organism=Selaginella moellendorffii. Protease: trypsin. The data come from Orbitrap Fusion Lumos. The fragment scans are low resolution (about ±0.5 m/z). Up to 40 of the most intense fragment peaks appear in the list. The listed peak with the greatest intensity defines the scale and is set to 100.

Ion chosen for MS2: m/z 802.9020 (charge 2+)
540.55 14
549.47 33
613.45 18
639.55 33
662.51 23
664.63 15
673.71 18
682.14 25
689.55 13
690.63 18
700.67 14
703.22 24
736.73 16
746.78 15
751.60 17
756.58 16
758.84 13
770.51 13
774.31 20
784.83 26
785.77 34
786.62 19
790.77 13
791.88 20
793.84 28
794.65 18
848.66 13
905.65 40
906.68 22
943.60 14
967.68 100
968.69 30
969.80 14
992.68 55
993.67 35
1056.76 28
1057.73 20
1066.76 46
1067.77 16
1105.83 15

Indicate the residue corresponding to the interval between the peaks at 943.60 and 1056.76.
The two peaks differ by 113.16; this matches leucine or isoleucine (L/I), residue mass 113.08.

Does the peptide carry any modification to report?
Nope.

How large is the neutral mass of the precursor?
The calculation (m/z − 1.00728) × 2 returns 1603.789 Da.

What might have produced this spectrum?
IEQEISGWLSAESR
How sure: very high

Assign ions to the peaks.
549.47 y5 | 613.45 b5 | 662.51 y6 | 682.14 y12^2 | 700.67 b6 | 746.78 y13^2 | 848.66 y7 | 905.65 y8 | 906.68 y8 M+1 | 943.60 b8 | 992.68 y9 | 993.67 y9 M+1 | 1056.76 b9 | 1057.73 b9 M+1 | 1105.83 y10

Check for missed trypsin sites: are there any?
Count: 0.

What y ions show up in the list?
y5, y6, y7, y8, y9, y10, y12 and y13.